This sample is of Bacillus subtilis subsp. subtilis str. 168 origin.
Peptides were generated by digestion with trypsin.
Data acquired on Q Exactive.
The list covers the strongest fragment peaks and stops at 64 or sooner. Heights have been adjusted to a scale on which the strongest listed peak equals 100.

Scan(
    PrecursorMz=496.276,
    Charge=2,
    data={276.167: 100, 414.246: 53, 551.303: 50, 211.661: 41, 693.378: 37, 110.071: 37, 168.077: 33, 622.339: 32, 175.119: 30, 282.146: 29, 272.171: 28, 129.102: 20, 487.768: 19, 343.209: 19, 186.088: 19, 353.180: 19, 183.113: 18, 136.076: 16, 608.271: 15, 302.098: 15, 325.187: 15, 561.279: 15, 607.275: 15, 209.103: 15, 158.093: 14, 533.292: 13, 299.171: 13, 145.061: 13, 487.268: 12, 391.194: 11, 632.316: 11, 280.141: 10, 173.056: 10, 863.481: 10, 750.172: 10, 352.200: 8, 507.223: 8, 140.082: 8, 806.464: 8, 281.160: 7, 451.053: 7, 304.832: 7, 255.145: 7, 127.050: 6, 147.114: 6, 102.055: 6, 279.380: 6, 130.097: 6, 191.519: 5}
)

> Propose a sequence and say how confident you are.
1) QGLAAHAAPR [0.99]

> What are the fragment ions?
110.071 is imm H, 158.093 is a2, 168.077 is b2-H2O, 175.119 is y1, 186.088 is b2, 209.103 is int. AH, 255.145 is y2-NH3, 272.171 is y2, 280.141 is int. AAH, 281.160 is b3-H2O, 282.146 is b3-NH3, 299.171 is b3, 343.209 is y3, 352.200 is b4-H2O, 353.180 is b4-NH3, 414.246 is y4, 487.268 is precursor-H2O++, 487.768 is precursor-NH3++, 551.303 is y5, 561.279 is b6-NH3, 622.339 is y6, 632.316 is b7-NH3, 693.378 is y7, 806.464 is y8, 863.481 is y9

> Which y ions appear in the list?
y1, y2, y3, y4, y5, y6, y7, y8 and y9.

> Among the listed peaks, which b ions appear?
b2 and b3.

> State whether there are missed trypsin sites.
None.

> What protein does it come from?
Acetyl-coenzyme A synthetase (acsA, P39062), residues 525 to 534.